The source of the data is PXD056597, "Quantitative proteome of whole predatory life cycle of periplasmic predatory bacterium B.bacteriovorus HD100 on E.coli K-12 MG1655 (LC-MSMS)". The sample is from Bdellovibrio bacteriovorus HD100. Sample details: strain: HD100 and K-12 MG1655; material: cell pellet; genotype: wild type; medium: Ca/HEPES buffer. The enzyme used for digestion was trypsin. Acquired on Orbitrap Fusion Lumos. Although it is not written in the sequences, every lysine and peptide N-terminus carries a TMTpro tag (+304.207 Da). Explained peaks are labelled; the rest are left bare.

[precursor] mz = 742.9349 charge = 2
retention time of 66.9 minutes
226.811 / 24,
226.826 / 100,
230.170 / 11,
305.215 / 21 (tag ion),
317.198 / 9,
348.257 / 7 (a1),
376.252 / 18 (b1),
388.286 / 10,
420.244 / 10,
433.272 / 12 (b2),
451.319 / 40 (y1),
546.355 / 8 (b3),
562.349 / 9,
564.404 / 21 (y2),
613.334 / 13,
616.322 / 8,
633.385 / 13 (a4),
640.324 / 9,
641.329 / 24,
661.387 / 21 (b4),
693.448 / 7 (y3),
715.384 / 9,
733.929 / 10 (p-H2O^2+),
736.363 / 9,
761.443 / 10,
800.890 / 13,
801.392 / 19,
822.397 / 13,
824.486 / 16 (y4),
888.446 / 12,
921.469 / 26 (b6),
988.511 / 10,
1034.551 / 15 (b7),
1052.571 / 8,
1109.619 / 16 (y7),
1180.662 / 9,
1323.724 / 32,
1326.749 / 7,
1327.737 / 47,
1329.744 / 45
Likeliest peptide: AGIDMELK 99%
Elemental formula: C53[13C]14H115N11[15N]4O19S | Calculated mass: 1483.8565 Da | Bond coverage: 7 of 7 | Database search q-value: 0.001 | Precursor neutral mass: 1483.855 Da | Order taken from the database: none